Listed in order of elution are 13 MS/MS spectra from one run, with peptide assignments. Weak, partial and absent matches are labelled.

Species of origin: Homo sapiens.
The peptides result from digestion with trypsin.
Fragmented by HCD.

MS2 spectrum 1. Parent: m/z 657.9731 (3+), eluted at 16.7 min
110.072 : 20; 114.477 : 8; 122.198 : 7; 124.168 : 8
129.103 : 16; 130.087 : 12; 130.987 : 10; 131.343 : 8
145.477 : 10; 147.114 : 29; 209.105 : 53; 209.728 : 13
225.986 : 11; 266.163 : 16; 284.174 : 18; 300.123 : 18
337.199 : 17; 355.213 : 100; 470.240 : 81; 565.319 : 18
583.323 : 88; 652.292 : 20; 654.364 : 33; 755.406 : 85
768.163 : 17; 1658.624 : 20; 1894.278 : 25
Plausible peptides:
#1 (+42.01)-VEERSEREC(+57.02)TALDAHK (prob. 90%)
Calculated mass: 1970.9116 Da; Matched intensity: 77%; Backbone bonds with an ion: 7 of 15; Protein's organism: Homo sapiens
Fragment ions: 110.072 is imm. H, 129.103 is y1-H2O, 130.087 is y1-NH3, 147.114 is y1, 209.105 is internal-AH, 266.163 is y2-H2O, 284.174 is y2, 337.199 is y3-H2O, 355.213 is y3, 470.240 is y4, 565.319 is y5-H2O, 583.323 is y5, 654.364 is y6, 755.406 is y7

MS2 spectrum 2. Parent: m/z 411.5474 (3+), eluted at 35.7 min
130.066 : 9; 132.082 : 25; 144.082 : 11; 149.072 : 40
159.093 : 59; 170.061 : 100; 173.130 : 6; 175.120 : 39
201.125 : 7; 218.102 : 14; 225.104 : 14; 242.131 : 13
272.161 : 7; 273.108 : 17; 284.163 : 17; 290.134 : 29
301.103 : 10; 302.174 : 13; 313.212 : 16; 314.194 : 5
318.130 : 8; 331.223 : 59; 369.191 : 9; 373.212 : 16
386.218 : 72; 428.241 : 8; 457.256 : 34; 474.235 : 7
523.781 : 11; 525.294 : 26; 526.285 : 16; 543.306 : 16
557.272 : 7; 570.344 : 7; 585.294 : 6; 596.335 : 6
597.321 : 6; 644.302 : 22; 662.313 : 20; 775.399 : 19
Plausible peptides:
#1 WMTSLAPN(+0.98)RR (prob. 99%)
Calculated mass: 1231.6132 Da; Matched intensity: 42%; Backbone bonds with an ion: 6 of 9; Protein's organism: Homo sapiens
Fragment ions: 159.093 is imm. W, 175.120 is y1, 272.161 is y7^3, 284.163 is internal-TSL-H2O, 290.134 is a2, 302.174 is internal-TSL, 313.212 is y2-H2O, 314.194 is y2-NH3, 318.130 is b2, 331.223 is y2, 369.191 is internal-PN(+0.98)R, 373.212 is internal-TSLA, 428.241 is y3-H2O, 523.781 is y9^2, 525.294 is y4-H2O, 543.306 is y4, 597.321 is y5-NH3

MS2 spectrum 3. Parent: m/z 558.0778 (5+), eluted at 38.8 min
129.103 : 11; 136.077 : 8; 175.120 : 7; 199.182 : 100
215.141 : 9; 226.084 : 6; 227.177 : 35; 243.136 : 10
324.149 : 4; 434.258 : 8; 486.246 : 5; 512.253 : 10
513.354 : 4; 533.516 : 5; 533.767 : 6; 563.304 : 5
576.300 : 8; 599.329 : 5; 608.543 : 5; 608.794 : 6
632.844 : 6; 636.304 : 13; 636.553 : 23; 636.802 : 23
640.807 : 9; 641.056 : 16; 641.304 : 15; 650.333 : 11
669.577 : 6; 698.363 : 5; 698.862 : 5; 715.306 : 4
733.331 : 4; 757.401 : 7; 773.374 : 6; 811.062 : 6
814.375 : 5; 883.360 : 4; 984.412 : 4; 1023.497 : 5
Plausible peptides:
#1 LLENADDREATYMLKASSQSEMKR (prob. 90%)
Calculated mass: 2785.3375 Da; Matched intensity: 55%; Backbone bonds with an ion: 10 of 23; Protein's organism: Homo sapiens
Fragment ions: 136.077 is imm. Y, 175.120 is y1, 199.182 is a2, 215.141 is internal-LE-CO, 227.177 is b2, 243.136 is internal-LE, 434.258 is y3, 512.253 is y9^2, 563.304 is y4, 576.300 is y10^2, 632.844 is y11^2, 650.333 is y5, 698.363 is y12^2, 698.862 is y12^2 iso1, 811.062 is y21^3, 1023.497 is y9

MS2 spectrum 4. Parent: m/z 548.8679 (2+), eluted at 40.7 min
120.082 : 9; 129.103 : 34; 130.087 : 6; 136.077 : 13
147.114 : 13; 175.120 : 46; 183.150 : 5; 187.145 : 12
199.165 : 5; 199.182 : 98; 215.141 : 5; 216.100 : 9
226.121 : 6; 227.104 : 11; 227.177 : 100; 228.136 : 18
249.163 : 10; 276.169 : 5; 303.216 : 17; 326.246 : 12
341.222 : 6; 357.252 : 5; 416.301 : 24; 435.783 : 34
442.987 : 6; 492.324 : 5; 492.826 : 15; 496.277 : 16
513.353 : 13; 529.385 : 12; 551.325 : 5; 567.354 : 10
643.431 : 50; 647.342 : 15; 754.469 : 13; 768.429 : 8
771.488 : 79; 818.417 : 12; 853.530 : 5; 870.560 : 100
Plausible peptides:
#1 LLVQNILKR (prob. 99%)
Calculated mass: 1095.7128 Da; Matched intensity: 72%; Backbone bonds with an ion: 8 of 8; Protein's organism: Homo sapiens
Fragment ions: 175.120 is y1, 199.182 is a2, 227.177 is b2, 228.136 is internal-VQ, 303.216 is y2, 326.246 is b3, 341.222 is internal-LVQ, 416.301 is y3, 435.783 is y7^2, 492.324 is y8^2, 529.385 is y4, 551.325 is b5-NH3, 643.431 is y5, 754.469 is y6-NH3, 771.488 is y6, 853.530 is y7-NH3, 870.560 is y7

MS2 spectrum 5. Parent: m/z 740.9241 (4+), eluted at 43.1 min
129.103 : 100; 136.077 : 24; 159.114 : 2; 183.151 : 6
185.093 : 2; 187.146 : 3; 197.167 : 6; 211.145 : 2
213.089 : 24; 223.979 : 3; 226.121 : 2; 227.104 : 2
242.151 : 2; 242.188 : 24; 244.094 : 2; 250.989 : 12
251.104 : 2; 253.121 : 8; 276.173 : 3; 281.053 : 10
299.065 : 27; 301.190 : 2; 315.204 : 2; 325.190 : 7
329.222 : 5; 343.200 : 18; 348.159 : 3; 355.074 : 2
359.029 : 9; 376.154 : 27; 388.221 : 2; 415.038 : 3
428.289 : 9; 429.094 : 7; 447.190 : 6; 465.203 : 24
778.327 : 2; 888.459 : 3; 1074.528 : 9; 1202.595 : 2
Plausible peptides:
#1 IKSVPIISHSRWLLKQGELQQMSGPK (prob. 90%)
Calculated mass: 2959.6430 Da; Matched intensity: 38%; Backbone bonds with an ion: 8 of 25; Protein's organism: Homo sapiens
Fragment ions: 129.103 is y1-H2O, 242.188 is b2, 301.190 is y3, 329.222 is b3, 388.221 is y4, 428.289 is b4, 888.459 is y8, 1074.528 is y10, 1202.595 is y11

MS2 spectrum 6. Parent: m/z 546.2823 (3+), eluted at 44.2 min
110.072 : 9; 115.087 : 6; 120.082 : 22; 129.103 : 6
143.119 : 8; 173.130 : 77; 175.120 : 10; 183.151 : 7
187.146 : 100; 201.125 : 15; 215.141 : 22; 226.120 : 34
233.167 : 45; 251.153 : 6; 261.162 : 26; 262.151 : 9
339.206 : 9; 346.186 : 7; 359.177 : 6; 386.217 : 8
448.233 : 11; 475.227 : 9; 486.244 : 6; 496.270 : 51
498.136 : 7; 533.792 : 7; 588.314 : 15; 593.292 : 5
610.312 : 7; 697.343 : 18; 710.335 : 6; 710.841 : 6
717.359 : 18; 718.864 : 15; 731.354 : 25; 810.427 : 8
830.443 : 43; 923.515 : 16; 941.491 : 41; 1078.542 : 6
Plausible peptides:
#1 TLPQIC(+57.02)LLSNPHSR isolated at M+1 (prob. 50%)
#2 TLPQ(+0.98)IC(+57.02)LLSNPHSR (prob. 40%)
The 1 Da shift has two readings: isotope or deamidation.
Protein's organism: Homo sapiens
Fragment ions for the first candidate: 110.072 is imm. H, 175.120 is y1, 187.146 is a2, 215.141 is b2, 262.151 is y2, 339.206 is internal-LPQ, 496.270 is y4, 593.292 is y5-NH3, 610.312 is y5, 697.343 is y6, 810.427 is y7, 923.515 is y8

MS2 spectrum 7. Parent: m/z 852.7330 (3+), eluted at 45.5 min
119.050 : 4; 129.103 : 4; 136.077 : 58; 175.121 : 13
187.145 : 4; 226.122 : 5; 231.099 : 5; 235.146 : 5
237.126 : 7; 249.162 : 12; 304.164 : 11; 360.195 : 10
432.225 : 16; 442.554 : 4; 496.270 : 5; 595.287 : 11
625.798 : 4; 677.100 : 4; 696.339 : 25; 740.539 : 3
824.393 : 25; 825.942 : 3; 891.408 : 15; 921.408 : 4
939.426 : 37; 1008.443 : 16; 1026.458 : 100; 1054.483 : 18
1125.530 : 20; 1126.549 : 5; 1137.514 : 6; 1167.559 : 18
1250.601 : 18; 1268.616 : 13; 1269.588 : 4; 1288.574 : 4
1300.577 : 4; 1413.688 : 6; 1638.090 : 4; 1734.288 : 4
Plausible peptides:
#1 YAADHFSVYITYVSN(+0.98)QTYQER (prob. 95%)
Calculated mass: 2555.1605 Da; Matched intensity: 79%; Backbone bonds with an ion: 13 of 20; Protein's organism: Homo sapiens
Fragment ions: 136.077 is imm. Y, 175.121 is y1, 304.164 is y2, 432.225 is y3, 595.287 is y4, 625.798 is b11-H2O^2, 696.339 is y5, 824.393 is y6, 891.408 is b8, 921.408 is y7-H2O, 939.426 is y7, 1008.443 is y8-H2O, 1026.458 is y8, 1054.483 is b9, 1125.530 is y9, 1167.559 is b10, 1250.601 is b11-H2O, 1268.616 is b11

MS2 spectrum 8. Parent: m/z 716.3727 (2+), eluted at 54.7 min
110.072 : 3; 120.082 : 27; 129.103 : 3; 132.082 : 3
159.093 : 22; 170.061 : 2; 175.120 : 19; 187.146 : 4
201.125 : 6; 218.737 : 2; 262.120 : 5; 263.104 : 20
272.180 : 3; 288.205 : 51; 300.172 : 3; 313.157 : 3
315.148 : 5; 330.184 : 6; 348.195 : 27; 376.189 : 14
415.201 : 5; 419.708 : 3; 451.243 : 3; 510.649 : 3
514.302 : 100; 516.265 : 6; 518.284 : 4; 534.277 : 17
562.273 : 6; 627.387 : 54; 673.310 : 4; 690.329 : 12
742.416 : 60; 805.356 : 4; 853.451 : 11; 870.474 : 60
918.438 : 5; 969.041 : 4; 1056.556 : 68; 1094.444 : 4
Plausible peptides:
#1 FN(+0.98)LWQDLPEIR (prob. 99%)
Calculated mass: 1430.7194 Da; Matched intensity: 90%; Backbone bonds with an ion: 8 of 10; Protein's organism: Homo sapiens
Fragment ions: 120.082 is imm. F, 159.093 is imm. W, 175.120 is y1, 263.104 is b2, 272.180 is internal-LW-CO, 288.205 is y2, 300.172 is internal-LW, 315.148 is internal-WQ, 348.195 is a3, 376.189 is b3, 415.201 is internal-N(+0.98)LW, 514.302 is y4, 534.277 is a4, 562.273 is b4, 627.387 is y5, 673.310 is b5-NH3, 690.329 is b5, 742.416 is y6, 805.356 is b6, 853.451 is y7-NH3, 870.474 is y7, 918.438 is b7, 1056.556 is y8

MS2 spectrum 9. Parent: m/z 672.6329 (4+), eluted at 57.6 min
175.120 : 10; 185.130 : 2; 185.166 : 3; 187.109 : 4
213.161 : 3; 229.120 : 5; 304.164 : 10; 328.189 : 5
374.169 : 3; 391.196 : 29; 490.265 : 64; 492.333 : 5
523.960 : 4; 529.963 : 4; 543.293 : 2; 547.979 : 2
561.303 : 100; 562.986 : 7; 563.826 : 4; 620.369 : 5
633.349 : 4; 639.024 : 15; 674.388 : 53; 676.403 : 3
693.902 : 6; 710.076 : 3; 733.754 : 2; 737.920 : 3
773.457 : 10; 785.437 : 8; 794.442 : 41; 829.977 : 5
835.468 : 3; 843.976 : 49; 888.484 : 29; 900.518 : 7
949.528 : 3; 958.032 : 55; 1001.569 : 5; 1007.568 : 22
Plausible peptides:
#1 KILHPSEAHILFSNVLDVLAVSER (prob. 99%)
Calculated mass: 2686.4806 Da; Matched intensity: 95%; Backbone bonds with an ion: 14 of 23; Protein's organism: Homo sapiens
Fragment ions: 175.120 is y1, 185.130 is internal-LA, 185.166 is internal-VL-CO, 187.109 is internal-VS, 213.161 is internal-VL, 229.120 is internal-LD, 304.164 is y2, 328.189 is internal-VLD, 374.169 is y3-NH3, 391.196 is y3, 490.265 is y4, 492.333 is b4, 529.963 is b14^3, 543.293 is y5-H2O, 561.303 is y5, 562.986 is b15^3, 563.826 is b10^2, 620.369 is b11^2, 639.024 is b17^3, 674.388 is y6, 693.902 is b12^2, 773.457 is y7, 785.437 is b14-H2O^2, 794.442 is b14^2, 835.468 is b15-NH3^2, 843.976 is b15^2, 888.484 is y8, 900.518 is b16^2, 958.032 is b17^2, 1001.569 is y9, 1007.568 is b18^2

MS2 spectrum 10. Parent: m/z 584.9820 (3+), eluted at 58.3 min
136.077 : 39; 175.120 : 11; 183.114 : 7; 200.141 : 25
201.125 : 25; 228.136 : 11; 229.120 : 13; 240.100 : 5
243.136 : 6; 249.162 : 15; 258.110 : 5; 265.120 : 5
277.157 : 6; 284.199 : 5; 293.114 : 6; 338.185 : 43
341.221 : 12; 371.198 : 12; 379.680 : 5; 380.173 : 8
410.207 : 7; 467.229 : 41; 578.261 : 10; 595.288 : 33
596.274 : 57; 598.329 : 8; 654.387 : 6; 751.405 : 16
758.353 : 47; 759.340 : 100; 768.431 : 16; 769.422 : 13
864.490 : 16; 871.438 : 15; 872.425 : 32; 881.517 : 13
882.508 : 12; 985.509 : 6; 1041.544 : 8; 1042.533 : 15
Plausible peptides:
#1 NLIEQIGLLYQ(+0.98)EYR (prob. 99%)
Calculated mass: 1751.9094 Da; Matched intensity: 74%; Backbone bonds with an ion: 11 of 13; Protein's organism: Homo sapiens
Fragment ions: 136.077 is imm. Y, 175.120 is y1, 200.141 is a2, 228.136 is b2, 240.100 is internal-EQ-H2O, 243.136 is internal-IE, 249.162 is internal-LY-CO, 258.110 is internal-EQ, 265.120 is internal-YQ(+0.98)-CO, 277.157 is internal-LY, 284.199 is internal-IGL, 293.114 is internal-YQ(+0.98), 338.185 is y2, 341.221 is b3, 371.198 is internal-IEQ, 380.173 is y5^2, 467.229 is y3, 578.261 is y4-H2O, 596.274 is y4, 598.329 is b5, 751.405 is b7-NH3, 759.340 is y5, 768.431 is b7, 864.490 is b8-NH3, 872.425 is y6, 881.517 is b8, 985.509 is y7, 1042.533 is y8

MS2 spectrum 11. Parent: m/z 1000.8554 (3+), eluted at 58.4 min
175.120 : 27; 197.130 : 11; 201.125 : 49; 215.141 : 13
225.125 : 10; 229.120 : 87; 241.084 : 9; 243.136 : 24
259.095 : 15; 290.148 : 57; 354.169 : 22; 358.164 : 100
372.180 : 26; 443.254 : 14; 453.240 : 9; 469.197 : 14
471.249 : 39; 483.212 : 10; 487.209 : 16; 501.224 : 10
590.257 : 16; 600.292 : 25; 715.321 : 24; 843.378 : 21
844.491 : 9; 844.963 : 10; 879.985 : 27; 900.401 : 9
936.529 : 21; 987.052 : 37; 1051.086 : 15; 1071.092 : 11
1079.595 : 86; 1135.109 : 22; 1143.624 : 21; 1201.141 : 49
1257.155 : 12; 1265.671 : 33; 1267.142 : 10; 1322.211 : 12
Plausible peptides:
#1 VEELEDQGQTLANVFILRLLENADDR (prob. 99%)
Calculated mass: 2999.5200 Da; Matched intensity: 90%; Backbone bonds with an ion: 13 of 25; Protein's organism: Homo sapiens
Fragment ions: 175.120 is y1, 197.130 is internal-TL-H2O, 201.125 is a2, 215.141 is internal-TL, 225.125 is internal-EL-H2O, 229.120 is b2, 241.084 is internal-EE-H2O, 243.136 is internal-EL, 259.095 is internal-EE, 290.148 is y2, 354.169 is internal-EEL-H2O, 358.164 is b3, 372.180 is internal-EEL, 443.254 is a4, 453.240 is b4-H2O, 471.249 is b4, 487.209 is internal-ELED, 501.224 is internal-EELE, 590.257 is y5, 600.292 is b5, 715.321 is b6, 843.378 is b7, 879.985 is y15^2, 900.401 is b8, 936.529 is y16^2, 987.052 is y17^2, 1051.086 is y18^2, 1079.595 is y19^2, 1135.109 is y20-NH3^2, 1143.624 is y20^2, 1201.141 is y21^2, 1257.155 is y22-NH3^2, 1322.211 is y23^2

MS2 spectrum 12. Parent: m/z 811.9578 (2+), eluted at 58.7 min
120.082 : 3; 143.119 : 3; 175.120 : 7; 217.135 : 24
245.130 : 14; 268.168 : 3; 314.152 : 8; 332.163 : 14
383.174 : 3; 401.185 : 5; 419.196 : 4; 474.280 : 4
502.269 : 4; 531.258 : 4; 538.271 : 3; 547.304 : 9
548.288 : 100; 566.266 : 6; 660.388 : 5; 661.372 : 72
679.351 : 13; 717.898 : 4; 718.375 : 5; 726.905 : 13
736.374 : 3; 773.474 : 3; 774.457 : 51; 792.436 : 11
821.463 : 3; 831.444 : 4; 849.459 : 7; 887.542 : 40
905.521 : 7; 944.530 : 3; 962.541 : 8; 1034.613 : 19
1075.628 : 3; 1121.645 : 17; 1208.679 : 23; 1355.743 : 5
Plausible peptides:
#1 GLPFSSFLILPFQ(+0.98)R (prob. 99%)
Calculated mass: 1621.8868 Da; Matched intensity: 90%; Backbone bonds with an ion: 10 of 13; Protein's organism: Homo sapiens
Fragment ions: 120.082 is imm. F, 143.119 is a2, 175.120 is y1, 217.135 is internal-PF-CO, 245.130 is internal-PF, 268.168 is b3, 314.152 is internal-PFS-H2O, 332.163 is internal-PFS, 419.196 is internal-PFSS, 502.269 is b5, 531.258 is y4-NH3, 548.288 is y4, 566.266 is internal-PFSSF, 661.372 is y5, 679.351 is internal-PFSSFL, 717.898 is y12-H2O^2, 726.905 is y12^2, 736.374 is b7, 774.457 is y6, 821.463 is a8, 831.444 is b8-H2O, 849.459 is b8, 887.542 is y7, 944.530 is b9-H2O, 962.541 is b9, 1034.613 is y8, 1075.628 is b10, 1121.645 is y9, 1208.679 is y10, 1355.743 is y11

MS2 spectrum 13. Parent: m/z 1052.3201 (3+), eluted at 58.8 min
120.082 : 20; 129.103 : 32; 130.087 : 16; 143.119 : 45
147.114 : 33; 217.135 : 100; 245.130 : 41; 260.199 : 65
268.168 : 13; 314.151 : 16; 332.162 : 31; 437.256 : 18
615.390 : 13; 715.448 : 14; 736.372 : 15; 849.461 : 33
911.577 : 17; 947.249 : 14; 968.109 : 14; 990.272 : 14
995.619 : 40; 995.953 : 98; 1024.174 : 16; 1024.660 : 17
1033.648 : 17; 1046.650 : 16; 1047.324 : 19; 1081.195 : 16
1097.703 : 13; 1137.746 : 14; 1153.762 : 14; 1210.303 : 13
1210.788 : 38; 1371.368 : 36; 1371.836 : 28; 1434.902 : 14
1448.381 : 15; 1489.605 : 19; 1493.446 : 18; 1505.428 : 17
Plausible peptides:
#1 GLPFSSFLILPFQRITRLKLLVQNILK (prob. 60%)
#2 another sequence or form (prob. 40%)
Fragment ions: 120.082 is imm. F, 129.103 is y1-H2O, 130.087 is y1-NH3, 143.119 is a2, 147.114 is y1, 260.199 is y2, 268.168 is b3, 314.151 is internal-PFS-H2O, 332.162 is internal-PFS, 615.390 is y5, 736.372 is b7, 849.461 is b8, 995.619 is y25^3, 995.953 is y25^3 iso1, 1046.650 is parent-NH3^3, 1153.762 is y19^2, 1210.303 is y20^2, 1448.381 is b25^2